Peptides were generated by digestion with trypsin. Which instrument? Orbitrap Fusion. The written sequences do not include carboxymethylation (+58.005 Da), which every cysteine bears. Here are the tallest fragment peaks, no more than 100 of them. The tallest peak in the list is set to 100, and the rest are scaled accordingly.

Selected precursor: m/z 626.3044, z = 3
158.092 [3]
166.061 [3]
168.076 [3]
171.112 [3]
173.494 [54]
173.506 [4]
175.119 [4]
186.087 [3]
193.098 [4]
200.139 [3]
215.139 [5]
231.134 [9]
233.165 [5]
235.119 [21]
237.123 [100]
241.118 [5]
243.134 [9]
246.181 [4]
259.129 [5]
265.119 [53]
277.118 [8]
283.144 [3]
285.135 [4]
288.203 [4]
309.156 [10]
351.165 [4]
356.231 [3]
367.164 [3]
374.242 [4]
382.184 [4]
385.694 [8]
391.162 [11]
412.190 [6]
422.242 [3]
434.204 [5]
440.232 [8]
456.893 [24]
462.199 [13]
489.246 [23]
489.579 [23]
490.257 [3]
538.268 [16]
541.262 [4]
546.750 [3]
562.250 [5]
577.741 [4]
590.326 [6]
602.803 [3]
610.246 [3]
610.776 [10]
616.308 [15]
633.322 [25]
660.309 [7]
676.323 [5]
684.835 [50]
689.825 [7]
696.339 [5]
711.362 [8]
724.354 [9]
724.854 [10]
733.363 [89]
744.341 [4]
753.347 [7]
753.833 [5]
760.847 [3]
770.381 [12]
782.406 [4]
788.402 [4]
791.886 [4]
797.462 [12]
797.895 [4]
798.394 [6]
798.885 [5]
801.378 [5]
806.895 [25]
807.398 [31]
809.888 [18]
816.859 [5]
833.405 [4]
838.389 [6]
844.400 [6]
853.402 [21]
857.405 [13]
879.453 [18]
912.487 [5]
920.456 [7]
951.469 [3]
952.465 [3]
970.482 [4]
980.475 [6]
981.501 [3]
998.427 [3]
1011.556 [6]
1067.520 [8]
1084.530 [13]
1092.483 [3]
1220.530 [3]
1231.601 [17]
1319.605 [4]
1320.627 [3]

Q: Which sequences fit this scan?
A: TYFPHFNLSHGSDQVK
P(correct): 0.99

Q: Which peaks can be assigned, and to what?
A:
235.119,PH internal
237.123,a2
246.181,y2
265.119,b2
285.135,HF internal
356.231,y3-H2O
374.242,y3
385.694,y7^2
412.190,b3
489.246,y13^3
489.579,y13^3 M+1
538.268,y14^3
616.308,y11^2
633.322,y6
676.323,y12-NH3^2
684.835,y12^2
724.354,y13-H2O^2
724.854,y13-NH3^2
733.363,y13^2
753.347,y7-NH3
770.381,y7
797.895,y14-H2O^2
798.394,y14-NH3^2
806.895,y14^2
807.398,y14^2 M+1
857.405,y8
970.482,y9
1067.520,y10-NH3
1084.530,y10
1231.601,y11